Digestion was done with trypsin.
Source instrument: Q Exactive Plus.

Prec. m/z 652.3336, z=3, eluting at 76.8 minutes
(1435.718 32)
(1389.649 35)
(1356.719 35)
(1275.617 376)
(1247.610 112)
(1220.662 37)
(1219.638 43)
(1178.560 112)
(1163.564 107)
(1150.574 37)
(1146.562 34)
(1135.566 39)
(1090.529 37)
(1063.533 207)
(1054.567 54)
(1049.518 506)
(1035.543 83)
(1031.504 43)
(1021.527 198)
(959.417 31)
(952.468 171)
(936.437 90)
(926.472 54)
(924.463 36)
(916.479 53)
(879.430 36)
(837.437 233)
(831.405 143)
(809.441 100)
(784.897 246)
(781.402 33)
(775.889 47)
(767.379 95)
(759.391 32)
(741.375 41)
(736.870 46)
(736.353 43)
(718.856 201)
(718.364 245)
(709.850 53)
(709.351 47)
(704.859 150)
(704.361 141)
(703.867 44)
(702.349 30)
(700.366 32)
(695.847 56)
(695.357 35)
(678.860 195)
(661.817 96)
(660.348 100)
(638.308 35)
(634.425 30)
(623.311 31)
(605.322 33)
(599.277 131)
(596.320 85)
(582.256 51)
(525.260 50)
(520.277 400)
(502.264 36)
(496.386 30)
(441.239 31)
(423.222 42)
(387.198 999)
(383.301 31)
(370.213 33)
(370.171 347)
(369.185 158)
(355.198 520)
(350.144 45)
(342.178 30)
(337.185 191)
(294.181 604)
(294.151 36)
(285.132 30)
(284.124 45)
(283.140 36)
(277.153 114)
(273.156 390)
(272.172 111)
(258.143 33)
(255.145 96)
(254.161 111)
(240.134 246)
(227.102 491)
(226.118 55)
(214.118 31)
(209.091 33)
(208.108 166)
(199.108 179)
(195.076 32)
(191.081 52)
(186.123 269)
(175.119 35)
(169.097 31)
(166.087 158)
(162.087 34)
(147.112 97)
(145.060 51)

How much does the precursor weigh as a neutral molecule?
The calculation (m/z − 1.00728) × 3 returns 1953.979 Da.

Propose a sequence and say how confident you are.
SGKNPN(deam)HFRPEGLPEKF
Confidence in the match: fairly confident

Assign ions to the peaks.
| m/z | ion |
|---|---|
| 145.06 | b2 |
| 166.09 | y1 |
| 186.12 | internal GK |
| 199.11 | internal PE-CO |
| 209.09 | internal PE-H2O |
| 227.10 | internal PE |
| 240.13 | internal EK-H2O |
| 254.16 | internal RP |
| 255.15 | b3-H2O |
| 258.14 | internal EK |
| 273.16 | b3 |
| 277.15 | y2-NH3 |
| 284.12 | internal PEG |
| 294.18 | y2 |
| 337.19 | y6-NH3++ |
| 350.14 | internal PN(deam)H |
| 355.20 | internal PEK |
| 369.19 | b4-H2O |
| 370.17 | b4-NH3 |
| 387.20 | b4 |
| 423.22 | y3 |
| 441.24 | internal HFR |
| 502.26 | y4-H2O |
| 520.28 | y4 |
| 582.26 | b6-NH3 |
| 599.28 | b6 |
| 661.82 | b12++ |
| 678.86 | y11++ |
| 709.35 | b13-H2O++ |
| 709.85 | b13-NH3++ |
| 718.36 | b13++ |
| 775.89 | y13-H2O++ |
| 784.90 | y13++ |
| 831.41 | b15++ |
| 916.48 | y8 |
| 1054.57 | y9-H2O |
| 1219.64 | y10 |
| 1356.72 | y11 |
| 1435.72 | b13 |

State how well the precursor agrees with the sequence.
With a calculated m/z of 652.3305, the error comes to +4.7 ppm.

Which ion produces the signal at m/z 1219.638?
m/z 1219.638 = y10; the last 10 residues (FRPEGLPEKF), charge 1+.

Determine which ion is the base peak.
Peak at m/z 387.198, assigned b4: the first 4 residues (SGKN), charge 1+.

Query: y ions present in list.
y1, y2, y3, y4, y8, y10, y11 and y13.